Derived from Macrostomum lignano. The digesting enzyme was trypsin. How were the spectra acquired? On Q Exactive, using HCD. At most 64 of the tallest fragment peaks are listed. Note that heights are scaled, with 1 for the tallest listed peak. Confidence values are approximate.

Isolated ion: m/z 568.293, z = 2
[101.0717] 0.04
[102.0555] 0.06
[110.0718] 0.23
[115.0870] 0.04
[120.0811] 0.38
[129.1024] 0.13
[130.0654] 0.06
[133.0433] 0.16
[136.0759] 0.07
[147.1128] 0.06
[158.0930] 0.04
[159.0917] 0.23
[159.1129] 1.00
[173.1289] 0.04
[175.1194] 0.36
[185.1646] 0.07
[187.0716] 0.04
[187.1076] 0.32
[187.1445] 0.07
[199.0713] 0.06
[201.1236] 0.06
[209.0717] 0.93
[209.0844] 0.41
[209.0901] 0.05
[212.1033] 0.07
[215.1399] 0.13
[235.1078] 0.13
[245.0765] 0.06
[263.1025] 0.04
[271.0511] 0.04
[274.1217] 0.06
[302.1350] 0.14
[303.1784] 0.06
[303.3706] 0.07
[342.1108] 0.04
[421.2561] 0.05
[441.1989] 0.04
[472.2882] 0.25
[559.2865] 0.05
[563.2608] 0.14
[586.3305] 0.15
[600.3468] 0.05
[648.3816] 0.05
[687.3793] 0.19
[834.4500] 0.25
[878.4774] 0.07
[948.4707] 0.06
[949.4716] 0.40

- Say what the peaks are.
  175.1194 (y1 +R), 472.2882 (y4 +PSL), 586.3305 (y5 +N), 687.3793 (y6 +T), 834.4500 (y7 +F), 949.4716 (y8 +D), 187.1076 (b2 +SV), 302.1350 (b3 +D), 158.0930 (y1-NH3), 159.1129 (a2), 559.2865 (prec-H2O 2+), 173.1289 (SL-CO internal), 201.1236 (SL internal), 212.1033 (NP internal), 235.1078 (DF-CO internal), 263.1025 (DF internal), 120.0811 (imm F)

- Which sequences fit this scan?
  SVDFTNPSLR - 0.99